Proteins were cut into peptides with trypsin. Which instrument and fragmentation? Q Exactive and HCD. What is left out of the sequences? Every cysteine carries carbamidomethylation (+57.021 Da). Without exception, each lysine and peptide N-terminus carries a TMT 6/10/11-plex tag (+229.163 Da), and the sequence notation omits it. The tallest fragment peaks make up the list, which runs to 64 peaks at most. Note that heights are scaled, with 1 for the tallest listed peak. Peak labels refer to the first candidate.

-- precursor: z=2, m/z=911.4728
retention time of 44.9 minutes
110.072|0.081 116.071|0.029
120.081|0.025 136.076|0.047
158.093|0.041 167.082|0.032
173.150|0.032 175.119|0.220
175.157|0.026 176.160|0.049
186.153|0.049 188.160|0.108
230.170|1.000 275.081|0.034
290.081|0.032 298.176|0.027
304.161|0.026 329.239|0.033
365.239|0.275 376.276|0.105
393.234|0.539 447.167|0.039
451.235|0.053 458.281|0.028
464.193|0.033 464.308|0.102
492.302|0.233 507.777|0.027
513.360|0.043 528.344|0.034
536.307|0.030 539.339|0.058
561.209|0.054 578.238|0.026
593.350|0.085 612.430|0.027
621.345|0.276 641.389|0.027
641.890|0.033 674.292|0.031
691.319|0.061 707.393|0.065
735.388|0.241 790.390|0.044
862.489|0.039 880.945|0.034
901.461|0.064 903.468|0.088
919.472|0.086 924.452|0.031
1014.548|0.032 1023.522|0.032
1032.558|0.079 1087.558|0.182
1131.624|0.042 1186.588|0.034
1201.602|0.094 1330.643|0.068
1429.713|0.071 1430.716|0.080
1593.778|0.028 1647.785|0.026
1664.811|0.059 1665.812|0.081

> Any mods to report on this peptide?
The answer is no.

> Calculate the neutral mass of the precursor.
From (m/z − 1.00728) × 2 we get 1820.931 Da.

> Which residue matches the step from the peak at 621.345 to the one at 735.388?
A gap of 114.043 fits asparagine (N), residue mass 114.043.

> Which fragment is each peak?
175.119: y1, 304.161: y2, 464.193: y3, 578.238: y4, 691.319: y5, 790.390: y6, 903.468: y7, 1087.558: y9, 1201.602: y10, 1330.643: y11, 1429.713: y12, 393.234: b1, 492.302: b2, 621.345: b3, 735.388: b4, 919.472: b6, 1032.558: b7, 1131.624: b8, 158.093: y1-NH3, 447.167: y3-NH3, 561.209: y4-NH3, 674.292: y5-NH3, 901.461: b6-H2O, 1014.548: b7-H2O, 365.239: a1, 464.308: a2, 593.350: a3, 707.393: a4, 275.081: internal-NC, 290.081: internal-CE, 298.176: internal-PSL, 136.076: imm(Y), 230.170: cleaved tag, 1430.716: y12 13C

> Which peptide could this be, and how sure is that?
- YVENPSLVLNCER (near certain, 99%)

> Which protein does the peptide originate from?
Nuclear pore complex protein Nup155 (Nup155, Q99P88), residues 1334 to 1346.